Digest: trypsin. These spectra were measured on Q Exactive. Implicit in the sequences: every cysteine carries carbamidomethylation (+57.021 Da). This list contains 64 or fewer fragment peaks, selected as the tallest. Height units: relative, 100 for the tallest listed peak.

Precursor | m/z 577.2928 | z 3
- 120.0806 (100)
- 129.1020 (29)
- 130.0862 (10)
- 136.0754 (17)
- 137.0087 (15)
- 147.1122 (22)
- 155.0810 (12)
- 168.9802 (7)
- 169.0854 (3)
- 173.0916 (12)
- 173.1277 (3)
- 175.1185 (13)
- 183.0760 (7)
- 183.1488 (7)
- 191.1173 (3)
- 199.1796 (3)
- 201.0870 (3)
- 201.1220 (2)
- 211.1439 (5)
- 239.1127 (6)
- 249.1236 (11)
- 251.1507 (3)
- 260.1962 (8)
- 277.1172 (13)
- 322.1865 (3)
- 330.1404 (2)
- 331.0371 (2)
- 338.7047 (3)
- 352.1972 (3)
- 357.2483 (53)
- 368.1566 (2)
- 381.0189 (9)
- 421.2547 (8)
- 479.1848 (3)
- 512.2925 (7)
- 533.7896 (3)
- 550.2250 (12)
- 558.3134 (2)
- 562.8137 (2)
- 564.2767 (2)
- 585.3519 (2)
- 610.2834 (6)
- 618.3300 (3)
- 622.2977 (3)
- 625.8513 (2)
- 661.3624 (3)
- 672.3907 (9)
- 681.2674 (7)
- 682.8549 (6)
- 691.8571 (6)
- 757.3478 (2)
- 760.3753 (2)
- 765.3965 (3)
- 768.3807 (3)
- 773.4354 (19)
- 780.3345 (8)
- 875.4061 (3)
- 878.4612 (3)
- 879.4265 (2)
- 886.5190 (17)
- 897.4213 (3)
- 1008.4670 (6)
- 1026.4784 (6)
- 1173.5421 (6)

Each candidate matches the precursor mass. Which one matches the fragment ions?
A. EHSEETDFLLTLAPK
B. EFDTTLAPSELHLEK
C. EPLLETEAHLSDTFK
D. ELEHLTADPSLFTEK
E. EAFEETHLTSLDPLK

E, peptide EAFEETHLTSLDPLK. Count of matched b and y ions: 1 for A, 3 for B, 1 for C, 1 for D and 12 for E.

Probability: 99%
Explained peaks: imm F at 120.08, y1-18 at 129.10, y1-17 at 130.09, y1 at 147.11, a2 at 173.09, int SL-28 at 173.13, b2-18 at 183.08, int PL-28 at 183.15, b2 at 201.09, int SL at 201.12, int PL at 211.14, int TH at 239.11, int FE-28 at 249.12, int HL at 251.15, y2 at 260.20, int FE at 277.12, b3-18 at 330.14, int THL at 352.20, y3 at 357.25, int ETH at 368.16, y9^2+ at 512.29, y10^2+ at 562.81, y5 at 585.35, y11-18^2+ at 618.33, y6 at 672.39, y12-18^2+ at 682.85, y12^2+ at 691.86, y13^2+ at 765.40, y7 at 773.44, y8 at 886.52